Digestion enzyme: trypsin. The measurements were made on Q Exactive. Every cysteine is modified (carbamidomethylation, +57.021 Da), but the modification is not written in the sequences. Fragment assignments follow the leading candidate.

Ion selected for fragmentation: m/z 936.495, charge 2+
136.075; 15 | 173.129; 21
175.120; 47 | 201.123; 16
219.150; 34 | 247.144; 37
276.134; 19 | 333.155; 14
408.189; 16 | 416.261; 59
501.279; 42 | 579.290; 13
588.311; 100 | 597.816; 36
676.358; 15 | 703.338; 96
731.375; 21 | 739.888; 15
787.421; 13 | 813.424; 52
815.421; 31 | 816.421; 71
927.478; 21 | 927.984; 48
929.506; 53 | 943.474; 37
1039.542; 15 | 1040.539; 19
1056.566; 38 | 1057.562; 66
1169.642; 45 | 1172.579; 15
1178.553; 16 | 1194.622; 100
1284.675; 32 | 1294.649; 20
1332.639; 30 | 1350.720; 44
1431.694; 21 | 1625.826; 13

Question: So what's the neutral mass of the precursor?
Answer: (m/z − 1.00728) × 2 = 1870.975 Da.

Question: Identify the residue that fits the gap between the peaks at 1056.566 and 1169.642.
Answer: The gap amounts to 113.076; the matching residue is leucine or isoleucine (L/I) at residue mass 113.084.

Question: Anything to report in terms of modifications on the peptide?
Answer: Nope.

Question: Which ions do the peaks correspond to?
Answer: 1194.622 (y10), 588.311 (y5), 703.338 (y6), 816.421 (y7), 1057.562 (y9), 416.261 (y3), 929.506 (y8), 813.424 (y14^2), 927.984 (p-NH3^2), 175.120 (y1), 1169.642 (b10), 1350.720 (y12), 1056.566 (b9), 247.144 (b2), 943.474 (b8), 597.816 (y10^2), 219.150 (a2), 1284.675 (b11), 815.421 (b7), 731.375 (y13-NH3^2), 927.478 (p-H2O^2), 276.134 (int(FQ)), 1040.539 (y9-NH3), 739.888 (y13^2), 1039.542 (b9-NH3), 333.155 (int(FQG)), 1625.826 (y14), 787.421 (a7), 579.290 (b5)

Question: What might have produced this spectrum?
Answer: FVFQGVHQILDGDLQR, very high

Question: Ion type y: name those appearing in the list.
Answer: y1, y3, y5, y6, y7, y8, y9, y10, y12, y13 and y14.

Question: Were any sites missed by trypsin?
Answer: None present.

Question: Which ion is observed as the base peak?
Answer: The ion at m/z 1194.622 is y10, corresponding to the last 10 residues (HQILDGDLQR), charge 1+.

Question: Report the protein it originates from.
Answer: GTP-binding protein (F7D13_01950, A0ABX6EDC7, Methylocystis rosea), residues 323 to 338 (shared; other genes: 1).